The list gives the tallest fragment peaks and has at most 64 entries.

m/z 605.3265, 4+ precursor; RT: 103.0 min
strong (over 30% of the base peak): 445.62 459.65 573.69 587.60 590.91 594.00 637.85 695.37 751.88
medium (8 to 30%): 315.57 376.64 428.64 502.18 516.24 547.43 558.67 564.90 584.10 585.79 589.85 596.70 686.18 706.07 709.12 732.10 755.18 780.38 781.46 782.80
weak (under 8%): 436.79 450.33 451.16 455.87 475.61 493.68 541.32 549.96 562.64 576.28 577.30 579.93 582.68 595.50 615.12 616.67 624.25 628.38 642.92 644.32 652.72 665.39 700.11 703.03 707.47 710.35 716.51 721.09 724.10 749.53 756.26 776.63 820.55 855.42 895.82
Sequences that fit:
- [TMT6plex]-SYGQDHLDTGLFPEK[TMT6plex]PR | 0.99
Precursor mass error: +1.0 ppm; Bonds covered: 8 of 16; Source protein: Sodium-dependent multivitamin transporter (SLC5A6, Q9Y289); Measured neutral mass: 2417.277 Da
Peak assignments: 855.42 (y5), 558.67 (y7^2+), 637.85 (y9^2+), 695.37 (y10^2+), 751.88 (y11^2+), 665.39 (b4), 780.38 (b5), 459.65 (b6^2+), 573.69 (b8^2+), 709.12 (b11^2+), 782.80 (b12^2+), 781.46 (b5 isotope)

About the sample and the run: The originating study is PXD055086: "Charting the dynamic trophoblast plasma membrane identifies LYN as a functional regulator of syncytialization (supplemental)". Sample origin: Homo sapiens. The sample: extract: streptavidin enrichment of proximity-biotinylated plasma membrane proteins. Proteolysis was carried out with trypsin. MS2 spectra: CID, acquired on Orbitrap Fusion Lumos. The fragment scans are low resolution (about ±0.5 m/z).